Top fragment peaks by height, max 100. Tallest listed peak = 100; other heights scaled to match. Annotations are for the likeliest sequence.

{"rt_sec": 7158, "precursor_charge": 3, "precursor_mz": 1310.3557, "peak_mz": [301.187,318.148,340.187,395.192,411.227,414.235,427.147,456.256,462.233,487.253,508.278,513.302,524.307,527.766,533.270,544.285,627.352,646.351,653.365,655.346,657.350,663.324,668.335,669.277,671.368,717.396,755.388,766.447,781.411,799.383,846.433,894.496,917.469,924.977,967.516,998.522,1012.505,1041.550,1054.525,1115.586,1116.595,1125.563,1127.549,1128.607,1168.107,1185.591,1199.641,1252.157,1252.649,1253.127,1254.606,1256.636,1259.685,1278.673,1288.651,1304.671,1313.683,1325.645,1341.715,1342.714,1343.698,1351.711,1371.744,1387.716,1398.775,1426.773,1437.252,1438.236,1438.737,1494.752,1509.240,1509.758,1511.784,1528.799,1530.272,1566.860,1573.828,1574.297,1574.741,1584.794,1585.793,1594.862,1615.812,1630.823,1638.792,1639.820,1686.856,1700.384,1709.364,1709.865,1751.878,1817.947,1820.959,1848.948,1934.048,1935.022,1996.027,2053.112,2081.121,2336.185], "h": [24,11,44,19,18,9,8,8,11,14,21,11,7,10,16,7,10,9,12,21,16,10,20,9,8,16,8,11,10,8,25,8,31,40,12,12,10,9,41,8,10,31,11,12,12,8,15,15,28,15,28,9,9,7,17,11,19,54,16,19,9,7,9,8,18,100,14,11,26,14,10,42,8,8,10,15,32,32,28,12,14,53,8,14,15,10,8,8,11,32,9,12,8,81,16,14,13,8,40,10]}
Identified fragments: 462.233 (y4), 533.270 (y5 +A), 646.351 (y6 +L), 717.396 (y7 +A), 846.433 (y8 +E), 917.469 (y9 +A), 1054.525 (y10 +H), 527.766 (y10 2+), 1125.563 (y11 +A), 1254.606 (y12 +E), 1325.645 (y13 +A), 663.324 (y13 2+), 1438.737 (y14 +I), 1509.758 (y15 +A), 755.388 (y15 2+), 1638.792 (y16 +E), 1751.878 (y17 +L), 1848.948 (y18 +P), 924.977 (y18 2+), 1996.027 (y19 +F), 998.522 (y19 2+), 1168.107 (y22 2+ +PEL), 1252.157 (y24 2+ +PA), 456.256 (b4), 668.335 (b6 +PD), 781.411 (b7 +I), 894.496 (b8 +L), 1128.607 (b10 +SF), 1199.641 (b11 +A), 1313.683 (b13 +GG), 657.350 (b13 2+), 1426.773 (b14 +L), 1594.862 (b16 +PA), 1820.959 (b18 +PE), 1934.048 (b19 +L), 967.516 (b19 2+), 2081.121 (b20 +F), 1398.775 (a14), 1566.860 (a16), 2053.112 (a20), 1304.671 (precursor-NH3 3+), 340.187 (internal PEL), 395.192 (internal PAPE), 411.227 (internal APEL), 487.253 (internal PELF), 508.278 (internal PAPEL), 524.307 (internal PLEAI), 655.346 (internal PAPELF), 1252.649 (y24 2+ isotope)
Hits:
  VAERPDILSFAGGLPAPELFPLEAIAEAHAEALATEGR (0.99)
Formula: C177H278N46O55
Calculated mass: 3928.0371 Da
Protein: Aminotransferase, class I and II family protein (MXAN_0212, Q1DFS9)
Residues: 36-73
Organism: Myxococcus xanthus

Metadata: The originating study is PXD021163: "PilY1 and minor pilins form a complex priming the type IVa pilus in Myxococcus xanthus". Species of origin: Myxococcus xanthus DK 1622. Conditions of this sample: strain: DK1622 derivative. Peptides were generated by digestion with trypsin. Measurements were performed with Q Exactive as the instrument.